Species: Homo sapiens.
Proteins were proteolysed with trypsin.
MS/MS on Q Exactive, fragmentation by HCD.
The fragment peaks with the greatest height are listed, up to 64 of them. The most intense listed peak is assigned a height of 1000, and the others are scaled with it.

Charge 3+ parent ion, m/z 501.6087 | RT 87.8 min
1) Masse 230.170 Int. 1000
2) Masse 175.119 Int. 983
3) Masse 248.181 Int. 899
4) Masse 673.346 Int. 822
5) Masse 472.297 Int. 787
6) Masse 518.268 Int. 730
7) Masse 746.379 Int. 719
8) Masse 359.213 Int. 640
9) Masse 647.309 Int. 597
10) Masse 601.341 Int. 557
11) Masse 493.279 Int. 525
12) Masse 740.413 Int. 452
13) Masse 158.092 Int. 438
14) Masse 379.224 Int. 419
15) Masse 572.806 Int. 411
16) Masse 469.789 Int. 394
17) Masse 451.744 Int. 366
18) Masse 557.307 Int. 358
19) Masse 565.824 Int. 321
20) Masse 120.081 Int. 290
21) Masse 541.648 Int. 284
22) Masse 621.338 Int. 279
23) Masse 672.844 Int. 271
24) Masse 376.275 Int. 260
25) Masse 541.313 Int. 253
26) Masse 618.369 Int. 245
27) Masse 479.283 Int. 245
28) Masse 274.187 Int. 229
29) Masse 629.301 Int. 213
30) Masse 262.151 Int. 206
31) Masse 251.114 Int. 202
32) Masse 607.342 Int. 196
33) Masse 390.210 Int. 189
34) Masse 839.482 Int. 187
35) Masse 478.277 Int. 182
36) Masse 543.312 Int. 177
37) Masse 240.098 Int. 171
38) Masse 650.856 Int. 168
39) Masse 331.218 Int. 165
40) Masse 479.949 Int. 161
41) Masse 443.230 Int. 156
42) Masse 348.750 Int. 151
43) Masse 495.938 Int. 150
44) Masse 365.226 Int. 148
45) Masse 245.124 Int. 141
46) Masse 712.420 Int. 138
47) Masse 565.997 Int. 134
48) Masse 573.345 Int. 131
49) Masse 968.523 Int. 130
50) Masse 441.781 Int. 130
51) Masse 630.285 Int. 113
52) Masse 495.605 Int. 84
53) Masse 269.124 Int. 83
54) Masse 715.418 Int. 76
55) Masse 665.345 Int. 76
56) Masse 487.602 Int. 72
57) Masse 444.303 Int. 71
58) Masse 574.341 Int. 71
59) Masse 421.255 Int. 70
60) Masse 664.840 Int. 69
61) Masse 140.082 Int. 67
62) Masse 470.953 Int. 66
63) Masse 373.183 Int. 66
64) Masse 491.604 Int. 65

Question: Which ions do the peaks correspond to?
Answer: 175.119 y1, 262.151 y2, 390.210 y3, 518.268 y4, 647.309 y5, 746.379 y6, 451.744 y7^2, 572.806 y9^2, 359.213 b1, 472.297 b2, 601.341 b3, 379.224 b4^2, 493.279 b6^2, 557.307 b7^2, 621.338 b8^2, 158.092 y1-NH3, 245.124 y2-NH3, 373.183 y3-NH3, 629.301 y5-H2O, 630.285 y5-NH3, 443.230 y7-NH3^2, 740.413 b4-NH3, 839.482 b5-NH3, 968.523 b6-NH3, 331.218 a1, 444.303 a2, 573.345 a3, 495.605 parent-H2O^3, 495.938 parent-NH3^3, 230.170 whole tag

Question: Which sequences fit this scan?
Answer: [TMT6plex]-ELERVEQQSR
Estimated probability: 0.99
Other contenders: none

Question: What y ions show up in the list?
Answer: y1, y2, y3, y4, y5, y6, y7 and y9.

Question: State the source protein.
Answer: Protein adenylyltransferase SelO, mitochondrial (SELENOO, Q9BVL4), residues 529 to 538.